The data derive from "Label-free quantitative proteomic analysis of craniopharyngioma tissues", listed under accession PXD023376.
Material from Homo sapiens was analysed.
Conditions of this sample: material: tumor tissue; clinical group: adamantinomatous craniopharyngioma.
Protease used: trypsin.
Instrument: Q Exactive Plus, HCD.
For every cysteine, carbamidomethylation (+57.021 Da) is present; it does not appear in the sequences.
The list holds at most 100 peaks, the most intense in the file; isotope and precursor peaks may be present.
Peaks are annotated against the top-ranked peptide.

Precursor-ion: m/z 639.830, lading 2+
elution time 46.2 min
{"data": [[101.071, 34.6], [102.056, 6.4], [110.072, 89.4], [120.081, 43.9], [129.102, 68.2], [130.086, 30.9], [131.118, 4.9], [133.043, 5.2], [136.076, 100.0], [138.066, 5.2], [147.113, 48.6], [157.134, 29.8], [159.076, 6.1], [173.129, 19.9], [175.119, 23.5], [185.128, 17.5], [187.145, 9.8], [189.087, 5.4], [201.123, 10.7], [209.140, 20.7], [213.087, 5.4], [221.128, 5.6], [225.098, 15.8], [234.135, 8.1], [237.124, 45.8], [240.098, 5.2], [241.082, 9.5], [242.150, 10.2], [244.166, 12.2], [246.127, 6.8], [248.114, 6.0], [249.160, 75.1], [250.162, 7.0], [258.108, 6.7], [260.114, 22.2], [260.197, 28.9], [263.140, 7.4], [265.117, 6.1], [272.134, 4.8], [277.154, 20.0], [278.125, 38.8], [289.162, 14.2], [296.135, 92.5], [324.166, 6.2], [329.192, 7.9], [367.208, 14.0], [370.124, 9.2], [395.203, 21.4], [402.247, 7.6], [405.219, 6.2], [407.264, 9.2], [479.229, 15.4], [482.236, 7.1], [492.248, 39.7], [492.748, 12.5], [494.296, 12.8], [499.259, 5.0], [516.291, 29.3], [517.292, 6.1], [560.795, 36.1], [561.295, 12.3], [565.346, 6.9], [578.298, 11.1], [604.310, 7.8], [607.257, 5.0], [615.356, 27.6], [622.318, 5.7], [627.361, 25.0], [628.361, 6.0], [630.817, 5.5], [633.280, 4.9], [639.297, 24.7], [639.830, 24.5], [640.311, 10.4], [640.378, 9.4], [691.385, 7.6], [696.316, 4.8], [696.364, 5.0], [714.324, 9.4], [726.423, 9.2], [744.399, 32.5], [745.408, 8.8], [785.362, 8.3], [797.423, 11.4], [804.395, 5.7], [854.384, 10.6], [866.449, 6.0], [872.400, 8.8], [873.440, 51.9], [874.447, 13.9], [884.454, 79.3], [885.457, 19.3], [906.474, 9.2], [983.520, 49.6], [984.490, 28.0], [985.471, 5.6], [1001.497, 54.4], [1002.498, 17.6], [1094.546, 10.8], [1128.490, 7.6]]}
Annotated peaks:
147.113 y1 +K
260.197 y2 +L
407.264 y3 +F
494.296 y4 +S
797.423 y7 +TMA
884.454 y8 +S
983.520 y9 +V
560.795 y10++ +H
604.310 y11++ +S
159.076 b2 +AS
296.135 b3 +H
395.203 b4 +V
482.236 b5 +S
714.324 b7 +TM
785.362 b8 +A
872.400 b9 +S
129.102 y1-H2O
130.086 y1-NH3
866.449 y8-H2O
278.125 b3-H2O
696.316 b7-H2O
854.384 b9-H2O
367.208 a4
639.830 parent++
324.166 internal SHV
110.072 imm H
120.081 imm F
561.295 y10++ iso1
885.457 y8 iso1
What it could be: {"ASHVSTMASFLK": "99%"}
Formula: C56H91N15O17S
Cleavages seen: 10 of 11
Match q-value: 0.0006
Protein's organism: Homo sapiens
Measured neutral mass: 1277.645 Da